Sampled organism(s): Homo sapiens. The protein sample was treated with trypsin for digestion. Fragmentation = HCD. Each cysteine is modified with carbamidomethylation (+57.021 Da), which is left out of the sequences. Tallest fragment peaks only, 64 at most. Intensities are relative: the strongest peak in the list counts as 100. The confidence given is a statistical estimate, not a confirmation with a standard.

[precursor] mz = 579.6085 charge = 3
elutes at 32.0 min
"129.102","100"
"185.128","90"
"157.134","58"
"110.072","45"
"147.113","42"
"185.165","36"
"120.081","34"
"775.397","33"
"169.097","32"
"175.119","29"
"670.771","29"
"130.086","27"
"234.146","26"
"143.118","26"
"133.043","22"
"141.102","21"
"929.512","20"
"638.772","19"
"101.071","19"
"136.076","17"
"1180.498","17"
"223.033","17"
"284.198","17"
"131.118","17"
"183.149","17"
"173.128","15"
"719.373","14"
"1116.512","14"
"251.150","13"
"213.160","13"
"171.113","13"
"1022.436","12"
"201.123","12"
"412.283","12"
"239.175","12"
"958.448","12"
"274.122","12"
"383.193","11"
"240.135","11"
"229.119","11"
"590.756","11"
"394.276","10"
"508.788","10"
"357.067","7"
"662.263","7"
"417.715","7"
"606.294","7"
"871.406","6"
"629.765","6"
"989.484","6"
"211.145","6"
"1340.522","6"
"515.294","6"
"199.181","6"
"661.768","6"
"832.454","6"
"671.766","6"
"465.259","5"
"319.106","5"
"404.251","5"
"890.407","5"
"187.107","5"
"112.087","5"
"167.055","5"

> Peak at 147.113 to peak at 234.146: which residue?
The gap equals 87.033 and corresponds to serine (S), which has a residue mass of 87.032.

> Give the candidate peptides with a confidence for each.
LAVICGTSSCHM[Oxidation]GISK
Match probability: 99%

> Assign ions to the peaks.
- immonium H, 110.072
- y1-H2O, 129.102
- y1-NH3, 130.086
- immonium C(cam), 133.043
- y1, 147.113
- a2, 157.134
- b2, 185.128
- y2, 234.146
- b3, 284.198
- int(CGT), 319.106
- y4, 404.251
- y11²⁺, 590.756
- y12-CH4SO²⁺, 638.772
- y12-H2O²⁺, 661.768
- y12-NH3²⁺, 662.263
- y12²⁺, 670.771
- y8-CH4SO, 871.406
- y9, 1022.436
- y11-CH4SO, 1116.512
- y11, 1180.498
- y12, 1340.522

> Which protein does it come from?
FGGY carbohydrate kinase domain-containing protein (FGGY, Q96C11), residues 289 to 304.

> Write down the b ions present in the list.
b2 and b3.

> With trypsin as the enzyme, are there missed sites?
Count: 0.

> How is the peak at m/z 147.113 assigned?
Identity of m/z 147.113: y1 - the last residue (K), charge 1+.